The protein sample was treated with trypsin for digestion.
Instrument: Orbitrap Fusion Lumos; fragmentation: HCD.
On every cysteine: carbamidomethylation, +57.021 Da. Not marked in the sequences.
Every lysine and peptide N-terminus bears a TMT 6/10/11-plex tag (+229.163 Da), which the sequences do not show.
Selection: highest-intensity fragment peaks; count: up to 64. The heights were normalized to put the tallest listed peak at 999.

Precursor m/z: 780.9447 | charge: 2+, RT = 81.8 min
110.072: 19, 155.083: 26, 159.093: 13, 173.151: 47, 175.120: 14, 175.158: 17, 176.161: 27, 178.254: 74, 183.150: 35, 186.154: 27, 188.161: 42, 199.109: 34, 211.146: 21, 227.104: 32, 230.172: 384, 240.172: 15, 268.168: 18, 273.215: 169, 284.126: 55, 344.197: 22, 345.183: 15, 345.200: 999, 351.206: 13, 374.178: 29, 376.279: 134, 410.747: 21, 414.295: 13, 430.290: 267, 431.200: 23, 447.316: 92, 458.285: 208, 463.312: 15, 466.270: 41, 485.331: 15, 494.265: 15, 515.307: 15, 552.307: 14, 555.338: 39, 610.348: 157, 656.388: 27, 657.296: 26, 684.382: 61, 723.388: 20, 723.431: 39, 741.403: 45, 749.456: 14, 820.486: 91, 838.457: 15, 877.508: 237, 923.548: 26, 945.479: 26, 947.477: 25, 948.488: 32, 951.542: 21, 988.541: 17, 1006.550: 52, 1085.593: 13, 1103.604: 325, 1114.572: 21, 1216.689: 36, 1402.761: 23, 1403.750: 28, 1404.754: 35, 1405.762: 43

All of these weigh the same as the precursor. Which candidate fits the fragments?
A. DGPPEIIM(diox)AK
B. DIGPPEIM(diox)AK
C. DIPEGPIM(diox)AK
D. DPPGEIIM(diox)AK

DIPEGPIM(diox)AK, candidate C.

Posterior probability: 0.90
Peak labels: 376.28 y1 | 447.32 y2 | 610.35 y3 | 723.43 y4 | 820.49 y5 | 410.75 y5++ | 877.51 y6 | 1006.55 y7 | 1103.60 y8 | 552.31 y8++ | 1216.69 y9 | 345.20 b1 | 458.29 b2 | 555.34 b3 | 684.38 b4 | 741.40 b5 | 838.46 b6 | 951.54 b7 | 1114.57 b8 | 988.54 y7-H2O | 1085.59 y8-H2O | 723.39 b5-H2O | 430.29 a2 | 656.39 a4 | 923.55 a7 | 155.08 int. GP | 183.15 int. IP-CO | 199.11 int. PE-CO | 211.15 int. IP | 227.10 int. PE | 268.17 int. GPI | 284.13 int. PEG | 374.18 int. PIM(diox) | 431.20 int. GPIM(diox) | 494.27 int. PEGPI | 657.30 int. PEGPIM(diox) | 230.17 tag ion